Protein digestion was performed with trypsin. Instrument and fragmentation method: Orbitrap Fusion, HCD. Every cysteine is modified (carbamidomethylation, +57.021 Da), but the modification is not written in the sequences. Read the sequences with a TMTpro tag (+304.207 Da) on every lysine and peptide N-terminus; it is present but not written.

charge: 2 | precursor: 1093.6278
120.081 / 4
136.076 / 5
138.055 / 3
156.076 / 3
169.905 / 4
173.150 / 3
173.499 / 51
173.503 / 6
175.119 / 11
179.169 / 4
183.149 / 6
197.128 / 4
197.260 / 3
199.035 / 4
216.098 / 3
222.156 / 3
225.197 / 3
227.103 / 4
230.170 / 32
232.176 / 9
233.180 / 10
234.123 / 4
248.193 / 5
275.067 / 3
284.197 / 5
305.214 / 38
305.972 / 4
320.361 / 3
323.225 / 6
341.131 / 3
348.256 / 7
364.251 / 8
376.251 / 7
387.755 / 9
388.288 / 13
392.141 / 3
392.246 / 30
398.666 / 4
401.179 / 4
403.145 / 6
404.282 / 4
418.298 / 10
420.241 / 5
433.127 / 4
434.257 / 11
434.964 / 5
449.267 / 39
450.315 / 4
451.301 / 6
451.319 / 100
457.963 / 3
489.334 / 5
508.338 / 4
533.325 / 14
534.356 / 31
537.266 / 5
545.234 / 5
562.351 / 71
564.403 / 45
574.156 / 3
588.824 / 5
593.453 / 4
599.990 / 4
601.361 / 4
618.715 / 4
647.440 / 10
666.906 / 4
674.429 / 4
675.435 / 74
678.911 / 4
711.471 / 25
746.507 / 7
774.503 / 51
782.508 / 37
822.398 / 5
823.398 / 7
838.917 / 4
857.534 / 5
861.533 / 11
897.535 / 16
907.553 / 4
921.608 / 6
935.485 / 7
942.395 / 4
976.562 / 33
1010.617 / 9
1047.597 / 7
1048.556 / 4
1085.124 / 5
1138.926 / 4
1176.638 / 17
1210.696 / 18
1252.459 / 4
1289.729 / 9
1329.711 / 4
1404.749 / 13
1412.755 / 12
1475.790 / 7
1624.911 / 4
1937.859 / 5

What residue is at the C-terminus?
That is lysine (K).

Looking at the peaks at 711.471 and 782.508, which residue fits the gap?
The difference is 71.037, which corresponds to alanine (A), residue mass 71.037.

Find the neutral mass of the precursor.
Neutral mass = 2 × (m/z − 1.00728) = 2185.241 Da.

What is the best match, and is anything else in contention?
SGILVSDAELDAFLK
Reliability: 99%

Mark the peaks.
ion	m/z
imm. F	120.08
int(GIL)	284.20
tag ion	305.21
a1	364.25
b1	392.25
int(SDAE)	403.15
b2	449.27
y1	451.32
a3	534.36
b3	562.35
y2	564.40
a4	647.44
b4	675.44
y3	711.47
a5	746.51
b5	774.50
y4	782.51
b6	861.53
y5	897.54
b7	976.56
y6	1010.62
b8	1047.60
precursor-NH3(2+)	1085.12
b9	1176.64
y8	1210.70
b10	1289.73
b11	1404.75
y10	1412.76
b12	1475.79
y12	1624.91

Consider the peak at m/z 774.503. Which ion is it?
That's b5 at m/z 774.503, in other words the first 5 residues (SGILV), charge 1+.

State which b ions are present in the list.
b1, b2, b3, b4, b5, b6, b7, b8, b9, b10, b11 and b12.

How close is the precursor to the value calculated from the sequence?
Since the calculated m/z is 1093.6318, the error works out to -3.7 ppm.